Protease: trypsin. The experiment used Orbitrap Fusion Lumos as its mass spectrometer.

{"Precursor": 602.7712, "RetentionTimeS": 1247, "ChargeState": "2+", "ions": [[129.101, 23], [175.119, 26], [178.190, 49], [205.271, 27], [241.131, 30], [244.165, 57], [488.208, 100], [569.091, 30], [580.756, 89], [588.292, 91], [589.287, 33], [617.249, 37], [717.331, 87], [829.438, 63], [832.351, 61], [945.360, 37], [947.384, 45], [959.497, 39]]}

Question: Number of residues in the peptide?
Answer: 10 residues in total.

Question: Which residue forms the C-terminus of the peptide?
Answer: Arginine, i.e. R.

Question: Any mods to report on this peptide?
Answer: Yes, this peptide has carbamidomethylation on C8.

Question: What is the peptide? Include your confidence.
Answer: TRDDEPVC[Carbamidomethyl]GR
P(correct): 99%

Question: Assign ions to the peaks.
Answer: [(488.208, "b4"), (588.292, "y5"), (717.331, "y6"), (832.351, "y7"), (947.384, "y8"), (617.249, "b5"), (241.131, "b2-17"), (175.119, "y1")]